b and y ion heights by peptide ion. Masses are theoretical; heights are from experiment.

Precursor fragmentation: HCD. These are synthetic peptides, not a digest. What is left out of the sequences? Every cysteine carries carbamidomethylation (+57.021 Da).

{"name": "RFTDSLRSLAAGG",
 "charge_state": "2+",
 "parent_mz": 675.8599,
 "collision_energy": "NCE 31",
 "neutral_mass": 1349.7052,
 "x": [133.061, 204.098, 275.135, 405.224, 438.738, 482.254, 520.251, 538.796, 574.315, 607.283, 609.833, 631.352, 638.344, 720.367, 831.468, 946.495, 1047.543, 1194.611],
 "intensity": [6, 8, 4, 4, 19, 10, 94, 5, 10, 5, 11, 4, 10, 4, 100, 17, 9, 21],
 "annotation": ["y2", "y3", "y4", "b3", "b7^2+", "b8^2+", "b4", "b9^2+", "b10^2+", "b5", "b11^2+", "y7", "b12^2+", "b6", "y9", "y10", "y11", "y12"]}

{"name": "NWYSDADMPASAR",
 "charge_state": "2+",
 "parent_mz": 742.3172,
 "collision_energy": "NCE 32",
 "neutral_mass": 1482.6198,
 "x": [175.119, 246.156, 301.130, 333.188, 404.225, 464.193, 501.278, 551.225, 632.318, 747.345, 818.383, 852.316, 933.409, 1020.441, 1183.505],
 "intensity": [18, 4, 71, 6, 4, 43, 60, 2, 89, 27, 43, 1, 34, 100, 99],
 "annotation": ["y1", "y2", "b2", "y3", "y4", "b3", "y5", "b4", "y6", "y7", "y8", "b7", "y9", "y10", "y11"]}

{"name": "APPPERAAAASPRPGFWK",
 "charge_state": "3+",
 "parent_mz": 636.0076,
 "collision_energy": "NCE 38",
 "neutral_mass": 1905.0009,
 "x": [147.113, 169.097, 266.150, 333.192, 480.261, 537.282, 594.320, 634.335, 636.844, 707.889, 719.383, 787.415, 820.936, 861.458, 869.463, 887.489, 917.989, 974.521, 1045.558, 1116.580, 1187.632, 1258.669],
 "intensity": [11, 14, 2, 3, 4, 2, 1, 6, 1, 4, 1, 7, 28, 14, 100, 5, 4, 3, 3, 3, 3, 4],
 "annotation": ["y1", "b2", "b3", "y2", "y3", "y4", "y11^2+", "y5", "b13^2+", "y13^2+", "b7", "b16^2+", "y15^2+", "b9", "y16^2+", "y7", "y17^2+", "y8", "y9", "b12", "y11", "y12"]}

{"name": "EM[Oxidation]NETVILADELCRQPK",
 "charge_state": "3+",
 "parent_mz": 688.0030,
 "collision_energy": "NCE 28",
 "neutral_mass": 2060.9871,
 "x": [147.113, 244.166, 277.085, 372.224, 391.128, 465.745, 523.258, 558.777, 615.319, 671.861, 688.356, 721.395, 771.919, 836.440, 893.462, 930.483, 1045.510, 1116.547, 1229.631],
 "intensity": [4, 12, 9, 1, 2, 6, 2, 15, 37, 64, 100, 52, 92, 28, 78, 7, 5, 7, 4],
 "annotation": ["y1", "y2", "b2", "y3", "b3", "y7^2+", "y8^2+", "y9^2+", "y10^2+", "y11^2+", "y5", "y12^2+", "y13^2+", "y14^2+", "y15^2+", "y7", "y8", "y9", "y10"]}

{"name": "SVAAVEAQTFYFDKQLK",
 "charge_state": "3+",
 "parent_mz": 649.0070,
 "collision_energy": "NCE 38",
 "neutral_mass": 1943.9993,
 "x": [147.113, 187.108, 258.145, 260.197, 329.182, 388.255, 516.350, 631.377, 694.864, 759.385, 778.446, 941.509, 1088.578, 1189.625, 1317.684, 1388.721],
 "intensity": [20, 100, 53, 13, 10, 13, 37, 20, 7, 3, 30, 33, 23, 27, 7, 10],
 "annotation": ["y1", "b2", "b3", "y2", "b4", "y3", "y4", "y5", "y11^2+", "y12^2+", "y6", "y7", "y8", "y9", "y10", "y11"]}

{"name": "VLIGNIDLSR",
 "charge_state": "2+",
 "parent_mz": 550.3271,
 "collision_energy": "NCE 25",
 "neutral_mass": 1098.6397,
 "x": [175.119, 213.160, 262.151, 326.244, 359.198, 375.235, 383.265, 444.251, 490.262, 497.308, 500.793, 603.346, 610.392, 717.389, 774.410, 887.495, 1000.579],
 "intensity": [2, 87, 4, 9, 2, 6, 3, 53, 24, 3, 12, 10, 2, 16, 92, 100, 5],
 "annotation": ["y1", "b2", "y2", "b3", "y6^2+", "y3", "b4", "y8^2+", "y4", "b5", "y9^2+", "y5", "b6", "y6", "y7", "y8", "y9"]}

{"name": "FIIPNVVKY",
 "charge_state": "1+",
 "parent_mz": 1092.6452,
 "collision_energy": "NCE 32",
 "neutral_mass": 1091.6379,
 "x": [261.160, 310.176, 374.244, 409.245, 471.297, 508.313, 585.340, 622.356, 684.408, 719.409, 783.476, 832.493, 911.571],
 "intensity": [32, 21, 7, 11, 1, 5, 4, 2, 17, 100, 8, 14, 2],
 "annotation": ["b2", "y2", "b3", "y3", "b4", "y4", "b5", "y5", "b6", "y6", "b7", "y7", "b8"]}

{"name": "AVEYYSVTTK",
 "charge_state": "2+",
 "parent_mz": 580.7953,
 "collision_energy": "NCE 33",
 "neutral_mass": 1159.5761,
 "x": [147.113, 171.113, 248.160, 300.155, 349.208, 349.690, 431.221, 448.277, 463.219, 535.309, 698.372, 861.435, 990.478, 1089.546],
 "intensity": [28, 100, 18, 28, 55, 7, 2, 20, 3, 56, 61, 61, 89, 2],
 "annotation": ["y1", "b2", "y2", "b3", "y3", "y6^2+", "y7^2+", "y4", "b4", "y5", "y6", "y7", "y8", "y9"]}

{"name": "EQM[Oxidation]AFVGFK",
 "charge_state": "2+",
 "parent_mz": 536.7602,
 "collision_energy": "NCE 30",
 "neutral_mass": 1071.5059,
 "x": [147.113, 258.108, 294.181, 351.203, 405.144, 408.210, 450.271, 472.239, 597.340, 668.377, 815.412, 943.471],
 "intensity": [37, 13, 17, 100, 3, 16, 64, 7, 63, 75, 53, 1],
 "annotation": ["y1", "b2", "y2", "y3", "b3", "y7^2+", "y4", "y8^2+", "y5", "y6", "y7", "y8"]}

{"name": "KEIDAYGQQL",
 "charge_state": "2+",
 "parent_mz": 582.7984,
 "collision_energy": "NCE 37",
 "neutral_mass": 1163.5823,
 "x": [132.102, 258.145, 260.160, 371.229, 389.193, 486.256, 557.293, 720.356, 777.378, 905.436, 1033.495],
 "intensity": [41, 26, 24, 38, 4, 34, 100, 79, 27, 24, 4],
 "annotation": ["y1", "b2", "y2", "b3", "b7^2+", "b4", "b5", "b6", "b7", "b8", "b9"]}

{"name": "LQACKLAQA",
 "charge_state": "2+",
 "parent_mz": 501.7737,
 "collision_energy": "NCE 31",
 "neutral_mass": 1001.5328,
 "x": [218.114, 242.150, 313.187, 393.221, 530.330, 601.313, 690.360, 714.397, 761.397, 785.434, 889.456],
 "intensity": [13, 86, 21, 7, 17, 12, 28, 10, 100, 15, 5],
 "annotation": ["y2", "b2", "b3", "b7^2+", "y5", "b5", "y6", "b6", "y7", "b7", "y8"]}

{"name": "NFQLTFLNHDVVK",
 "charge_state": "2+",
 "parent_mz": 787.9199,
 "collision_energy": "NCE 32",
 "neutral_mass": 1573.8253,
 "x": [147.113, 246.181, 262.119, 345.250, 390.177, 460.277, 486.269, 503.261, 536.793, 558.285, 597.336, 604.309, 657.364, 711.378, 730.898, 824.462, 971.531, 1072.579, 1185.663, 1230.590, 1313.721],
 "intensity": [41, 21, 43, 9, 94, 15, 5, 15, 7, 11, 28, 6, 5, 31, 8, 36, 53, 100, 61, 9, 20],
 "annotation": ["y1", "y2", "b2", "y3", "b3", "y4", "y8^2+", "b4", "y9^2+", "b9^2+", "y5", "b5", "y11^2+", "y6", "y12^2+", "y7", "y8", "y9", "y10", "b10", "y11"]}